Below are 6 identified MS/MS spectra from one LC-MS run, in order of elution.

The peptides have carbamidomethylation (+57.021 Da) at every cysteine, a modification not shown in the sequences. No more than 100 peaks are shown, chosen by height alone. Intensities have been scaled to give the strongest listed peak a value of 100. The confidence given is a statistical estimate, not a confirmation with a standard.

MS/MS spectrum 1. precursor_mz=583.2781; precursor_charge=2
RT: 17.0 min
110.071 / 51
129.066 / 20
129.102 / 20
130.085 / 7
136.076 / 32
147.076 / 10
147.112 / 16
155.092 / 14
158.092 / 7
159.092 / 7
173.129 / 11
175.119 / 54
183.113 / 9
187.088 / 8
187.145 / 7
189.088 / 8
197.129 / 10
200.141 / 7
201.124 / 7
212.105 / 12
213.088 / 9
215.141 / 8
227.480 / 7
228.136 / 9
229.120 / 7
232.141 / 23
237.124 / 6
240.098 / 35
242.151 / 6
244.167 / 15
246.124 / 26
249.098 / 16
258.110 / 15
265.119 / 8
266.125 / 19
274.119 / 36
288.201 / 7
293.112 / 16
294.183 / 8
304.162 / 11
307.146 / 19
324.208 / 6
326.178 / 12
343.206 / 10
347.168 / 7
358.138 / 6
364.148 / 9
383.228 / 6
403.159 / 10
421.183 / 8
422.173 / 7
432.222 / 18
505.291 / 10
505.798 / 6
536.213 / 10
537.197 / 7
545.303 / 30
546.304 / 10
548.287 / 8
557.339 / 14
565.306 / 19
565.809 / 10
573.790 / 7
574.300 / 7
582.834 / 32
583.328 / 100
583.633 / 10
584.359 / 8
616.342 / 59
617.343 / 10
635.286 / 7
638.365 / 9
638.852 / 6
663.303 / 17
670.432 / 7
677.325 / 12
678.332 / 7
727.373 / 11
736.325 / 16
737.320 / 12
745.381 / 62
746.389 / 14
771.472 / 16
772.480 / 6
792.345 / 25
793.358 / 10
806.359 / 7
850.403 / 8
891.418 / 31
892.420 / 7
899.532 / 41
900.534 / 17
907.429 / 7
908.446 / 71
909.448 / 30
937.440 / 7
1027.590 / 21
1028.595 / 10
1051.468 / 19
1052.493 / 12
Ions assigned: 908.446 = y7 | 745.381 = y6 | 616.342 = y5 | 175.119 = y1 | 240.098 = b2-H2O | 136.076 = immonium Y | 891.418 = y7-NH3 | 909.448 = y7 M+1 | 545.303 = y4 | 432.222 = y3 | 258.110 = b2 | 746.389 = y6 M+1 | 304.162 = y2 | 727.373 = y6-H2O | 617.343 = y5 M+1 | 403.159 = b3-H2O | 546.304 = y4 M+1 | 364.148 = int YEA | 158.092 = y1-NH3 | 892.420 = y7-NH3 M+1
Proposed sequence: EQYEALQER (almost certain, 99%)
Probable co-eluting peptide: HQQTITIPAR/2 at m/z 582.83, with 266.125 = b2 | 343.206 = y3 | 557.339 = y5 | 771.472 = y7 | 899.532 = y8 | 1027.590 = y9

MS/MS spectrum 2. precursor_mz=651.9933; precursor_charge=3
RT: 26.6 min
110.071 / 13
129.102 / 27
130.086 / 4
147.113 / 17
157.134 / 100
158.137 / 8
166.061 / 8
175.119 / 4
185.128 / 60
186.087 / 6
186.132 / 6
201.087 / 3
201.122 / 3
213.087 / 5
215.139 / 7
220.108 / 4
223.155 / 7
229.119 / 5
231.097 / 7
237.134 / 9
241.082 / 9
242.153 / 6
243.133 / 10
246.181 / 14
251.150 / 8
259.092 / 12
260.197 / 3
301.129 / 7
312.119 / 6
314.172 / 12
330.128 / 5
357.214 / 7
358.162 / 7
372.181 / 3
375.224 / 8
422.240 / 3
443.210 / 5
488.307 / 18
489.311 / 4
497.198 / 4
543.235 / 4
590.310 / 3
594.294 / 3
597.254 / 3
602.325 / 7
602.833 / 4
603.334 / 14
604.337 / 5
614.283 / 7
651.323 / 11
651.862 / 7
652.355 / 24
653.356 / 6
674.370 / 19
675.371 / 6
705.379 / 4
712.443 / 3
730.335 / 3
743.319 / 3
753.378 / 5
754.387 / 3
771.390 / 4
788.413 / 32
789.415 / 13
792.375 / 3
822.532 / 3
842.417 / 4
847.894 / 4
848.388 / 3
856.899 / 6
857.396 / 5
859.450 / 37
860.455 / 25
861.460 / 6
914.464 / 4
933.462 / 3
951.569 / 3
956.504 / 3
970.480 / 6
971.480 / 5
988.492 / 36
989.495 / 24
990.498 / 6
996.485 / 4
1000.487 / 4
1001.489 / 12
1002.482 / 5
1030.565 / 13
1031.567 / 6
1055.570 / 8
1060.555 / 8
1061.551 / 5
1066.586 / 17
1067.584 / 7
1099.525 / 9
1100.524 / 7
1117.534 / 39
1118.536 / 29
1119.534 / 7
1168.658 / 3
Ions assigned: 129.102 = y1-H2O | 147.113 = y1 | 357.214 = y3-NH3 | 856.899 = y14++ | 753.378 = y6 | 857.396 = y14++ M+1 | 847.894 = b14++ | 130.086 = y1-NH3 | 792.375 = y13++ | 590.310 = y5 | 754.387 = y6 M+1 | 260.197 = y2 | 848.388 = b14++ M+1
Proposed sequence: LKETEDELDKYSENLK (highly likely, 90%)

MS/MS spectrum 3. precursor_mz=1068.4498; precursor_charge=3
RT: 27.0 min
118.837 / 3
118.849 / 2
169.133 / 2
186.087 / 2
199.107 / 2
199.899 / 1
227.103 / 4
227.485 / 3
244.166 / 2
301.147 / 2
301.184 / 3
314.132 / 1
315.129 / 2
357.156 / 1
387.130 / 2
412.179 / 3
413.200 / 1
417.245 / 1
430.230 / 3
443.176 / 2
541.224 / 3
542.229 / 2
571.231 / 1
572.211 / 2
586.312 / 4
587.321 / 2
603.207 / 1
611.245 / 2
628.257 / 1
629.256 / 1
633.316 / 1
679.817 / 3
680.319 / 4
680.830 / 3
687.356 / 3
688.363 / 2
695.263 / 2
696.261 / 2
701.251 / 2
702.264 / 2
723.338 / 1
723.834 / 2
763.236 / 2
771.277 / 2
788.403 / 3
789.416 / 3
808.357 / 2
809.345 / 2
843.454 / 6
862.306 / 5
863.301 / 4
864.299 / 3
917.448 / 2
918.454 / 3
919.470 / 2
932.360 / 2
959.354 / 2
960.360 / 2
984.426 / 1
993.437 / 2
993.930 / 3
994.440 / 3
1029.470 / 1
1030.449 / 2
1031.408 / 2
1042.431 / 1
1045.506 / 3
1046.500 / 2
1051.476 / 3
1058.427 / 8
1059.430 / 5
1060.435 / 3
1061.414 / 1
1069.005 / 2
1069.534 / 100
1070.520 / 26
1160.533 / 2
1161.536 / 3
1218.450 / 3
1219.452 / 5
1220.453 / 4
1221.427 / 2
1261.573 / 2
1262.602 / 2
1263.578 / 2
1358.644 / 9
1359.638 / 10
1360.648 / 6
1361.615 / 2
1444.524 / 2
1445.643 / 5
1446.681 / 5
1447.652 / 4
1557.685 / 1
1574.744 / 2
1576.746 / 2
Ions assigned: 1359.638 = y13 M+1 | 1358.644 = y13 | 1058.427 = b9 | 1360.648 = y13 M+2 | 862.306 = b7 | 1059.430 = b9 M+1 | 1445.643 = y14 | 680.319 = y13++ M+1 | 586.312 = y6 | 679.817 = y13++ | 301.184 = y3 | 412.179 = int PEGQ | 1060.435 = b9 M+2 | 788.403 = y8 | 994.440 = y19++ M+2 | 1161.536 = y11 M+1 | 541.224 = int PEGQE | 1218.450 = b10 | 993.930 = y19++ M+1 | 430.230 = y4 | 1045.506 = y10 | 687.356 = y7 | 1160.533 = y11 | 688.363 = y7 M+1 | 959.354 = b8 | 542.229 = int PEGQE M+1 | 702.264 = b6 | 917.448 = y9 | 387.130 = int CPE | 587.321 = y6 M+1 | 169.133 = a2 | 1261.573 = y12 | 1444.524 = b12 | 723.834 = y14++ M+1 | 315.129 = int EGQ | 1574.744 = y15 | 244.166 = y2 | 763.236 = int PTDECC | 993.437 = y19++ | 443.176 = int PTDE | 960.360 = b8 M+1 | 314.132 = int PTD | 1557.685 = y15-NH3 | 723.338 = y14++ | 357.156 = int CPV | 984.426 = y19-H2O++ | 571.231 = int PTDQE | 603.207 = int PTDEC | 413.200 = b4
Proposed sequence: VPTDECCPVCPEGQESPTDQETTGVEGPK (almost certain, 99%)

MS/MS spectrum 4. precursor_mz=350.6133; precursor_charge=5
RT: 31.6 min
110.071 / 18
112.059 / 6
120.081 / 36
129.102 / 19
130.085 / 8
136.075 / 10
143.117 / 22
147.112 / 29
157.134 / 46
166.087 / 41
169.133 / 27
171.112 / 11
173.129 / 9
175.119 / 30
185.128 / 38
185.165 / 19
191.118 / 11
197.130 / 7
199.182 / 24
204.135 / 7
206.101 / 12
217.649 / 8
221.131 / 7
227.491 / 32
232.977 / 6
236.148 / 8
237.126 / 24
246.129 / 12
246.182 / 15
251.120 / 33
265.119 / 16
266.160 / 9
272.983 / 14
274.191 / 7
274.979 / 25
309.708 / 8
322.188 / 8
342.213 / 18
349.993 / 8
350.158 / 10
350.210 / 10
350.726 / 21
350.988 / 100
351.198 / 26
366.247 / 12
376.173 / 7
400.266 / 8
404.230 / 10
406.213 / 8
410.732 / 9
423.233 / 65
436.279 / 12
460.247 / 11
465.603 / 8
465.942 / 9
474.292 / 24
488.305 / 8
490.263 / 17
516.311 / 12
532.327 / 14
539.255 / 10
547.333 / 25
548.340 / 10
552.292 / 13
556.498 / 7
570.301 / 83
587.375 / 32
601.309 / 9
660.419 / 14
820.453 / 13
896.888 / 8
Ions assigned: 120.081 = immonium F | 147.112 = y1 | 547.333 = y4 | 143.117 = a2 | 129.102 = y1-H2O | 110.071 = immonium H | 660.419 = y5 | 820.453 = y6 | 171.112 = b2 | 548.340 = y4 M+1 | 465.942 = y11+++ M+1 | 410.732 = y6++ | 130.085 = y1-NH3 | 400.266 = y3 | 465.603 = y11+++
Proposed sequence: AVALHKPVLCLFRPK (almost certain, 99%)

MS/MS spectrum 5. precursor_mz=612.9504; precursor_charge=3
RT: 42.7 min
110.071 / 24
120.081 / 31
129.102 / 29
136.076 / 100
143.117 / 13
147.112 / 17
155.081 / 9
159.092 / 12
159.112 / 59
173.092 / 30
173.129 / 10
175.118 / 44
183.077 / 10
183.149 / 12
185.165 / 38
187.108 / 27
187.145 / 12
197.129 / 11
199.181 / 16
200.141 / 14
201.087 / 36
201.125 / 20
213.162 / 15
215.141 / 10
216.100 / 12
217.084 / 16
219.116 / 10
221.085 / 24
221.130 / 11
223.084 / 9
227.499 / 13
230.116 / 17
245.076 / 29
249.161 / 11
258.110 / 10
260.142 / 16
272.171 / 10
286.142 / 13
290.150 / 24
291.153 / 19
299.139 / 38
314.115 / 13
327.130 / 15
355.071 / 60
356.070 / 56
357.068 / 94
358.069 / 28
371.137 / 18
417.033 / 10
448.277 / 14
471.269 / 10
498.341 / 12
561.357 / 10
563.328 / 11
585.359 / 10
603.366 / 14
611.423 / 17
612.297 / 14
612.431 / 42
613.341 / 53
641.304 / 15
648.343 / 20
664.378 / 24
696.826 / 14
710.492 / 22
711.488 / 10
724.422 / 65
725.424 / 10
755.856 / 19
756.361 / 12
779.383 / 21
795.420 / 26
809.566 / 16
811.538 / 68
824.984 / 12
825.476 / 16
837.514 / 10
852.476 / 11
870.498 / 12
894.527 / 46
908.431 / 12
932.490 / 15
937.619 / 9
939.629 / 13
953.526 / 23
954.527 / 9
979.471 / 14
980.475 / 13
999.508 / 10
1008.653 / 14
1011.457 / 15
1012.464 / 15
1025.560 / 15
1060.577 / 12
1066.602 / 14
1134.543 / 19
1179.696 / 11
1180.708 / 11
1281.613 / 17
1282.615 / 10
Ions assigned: 136.076 = immonium Y | 175.118 = y1 | 299.139 = a2 | 120.081 = immonium F | 795.420 = y6 | 110.071 = immonium H | 664.378 = y5 | 1134.543 = y9 | 755.856 = y12++ | 1281.613 = y10 | 932.490 = y7 | 327.130 = b2 | 641.304 = y10++ | 696.826 = y11-NH3++ | 756.361 = y12++ M+1 | 563.328 = y4 | 1282.615 = y10 M+1
Proposed sequence: YYTQFSDHMTFLQR (almost certain, 99%)

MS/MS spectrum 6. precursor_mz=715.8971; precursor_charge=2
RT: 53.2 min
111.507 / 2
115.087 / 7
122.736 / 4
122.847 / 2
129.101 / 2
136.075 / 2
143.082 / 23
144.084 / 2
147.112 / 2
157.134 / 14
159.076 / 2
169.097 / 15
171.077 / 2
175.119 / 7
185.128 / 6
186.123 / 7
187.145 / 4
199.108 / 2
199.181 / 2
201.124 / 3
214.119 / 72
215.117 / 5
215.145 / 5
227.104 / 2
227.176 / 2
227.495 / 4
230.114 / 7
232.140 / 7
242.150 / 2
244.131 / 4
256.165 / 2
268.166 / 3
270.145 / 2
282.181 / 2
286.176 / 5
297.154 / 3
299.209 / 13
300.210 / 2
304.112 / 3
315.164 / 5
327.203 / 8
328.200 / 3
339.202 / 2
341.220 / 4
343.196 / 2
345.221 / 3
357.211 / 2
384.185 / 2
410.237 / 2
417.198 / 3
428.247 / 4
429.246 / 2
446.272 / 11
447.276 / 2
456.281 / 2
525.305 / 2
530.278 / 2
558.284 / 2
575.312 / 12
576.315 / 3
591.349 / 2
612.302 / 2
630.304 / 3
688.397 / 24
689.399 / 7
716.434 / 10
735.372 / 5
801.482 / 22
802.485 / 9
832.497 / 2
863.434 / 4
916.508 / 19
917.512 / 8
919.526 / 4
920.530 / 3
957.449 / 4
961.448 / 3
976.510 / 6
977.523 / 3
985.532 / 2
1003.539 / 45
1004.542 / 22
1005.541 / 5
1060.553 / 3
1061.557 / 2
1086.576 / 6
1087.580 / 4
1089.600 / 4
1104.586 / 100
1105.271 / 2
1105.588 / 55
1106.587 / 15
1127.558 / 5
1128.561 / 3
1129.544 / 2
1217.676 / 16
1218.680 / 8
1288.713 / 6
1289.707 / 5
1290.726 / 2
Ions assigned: 1104.586 = y10 | 214.119 = b3 | 1105.588 = y10 M+1 | 1003.539 = y9 | 688.397 = y6 | 143.082 = b2 | 1004.542 = y9 M+1 | 801.482 = y7 | 916.508 = y8 | 1217.676 = y11 | 1106.587 = y10 M+2 | 157.134 = int AI-CO | 299.209 = a4 | 575.312 = y5 | 446.272 = y4 | 802.485 = y7 M+1 | 917.512 = y8 M+1 | 1218.680 = y11 M+1 | 327.203 = b4 | 689.399 = y6 M+1 | 175.119 = y1 | 232.140 = y2 | 115.087 = a2 | 186.123 = a3 | 185.128 = int AI | 1288.713 = y12 | 1086.576 = b11 | 1005.541 = y9 M+2 | 215.117 = y2-NH3 | 1289.707 = y12 M+1 | 286.176 = int AIT | 428.247 = b5 | 1087.580 = b11 M+1 | 417.198 = int ITSD | 576.315 = y5 M+1 | 345.221 = y3 | 328.200 = y3-NH3 | 268.166 = int AIT-H2O | 304.112 = int TSD | 630.304 = b7 | 558.284 = y5-NH3 | 447.276 = y4 M+1 | 256.165 = int AAI | 227.176 = int IL | 985.532 = b10 | 410.237 = b5-H2O | 144.084 = b2 M+1 | 300.210 = a4 M+1 | 429.246 = b5 M+1 | 612.302 = b7-H2O | 199.181 = int IL-CO | 357.211 = int AAIT
Proposed sequence: AAAITSDILETLGR (almost certain, 99%)

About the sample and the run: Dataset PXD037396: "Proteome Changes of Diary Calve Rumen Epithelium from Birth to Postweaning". The biological material was derived from Bos taurus. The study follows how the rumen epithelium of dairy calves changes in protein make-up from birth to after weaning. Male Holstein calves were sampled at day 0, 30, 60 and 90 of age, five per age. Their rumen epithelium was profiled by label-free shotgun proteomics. Sample conditions: strain: Holstein; material: rumen epithelium. Peptides were produced with trypsin as the protease. Fragmentation by HCD; spectra measured on Q Exactive HF.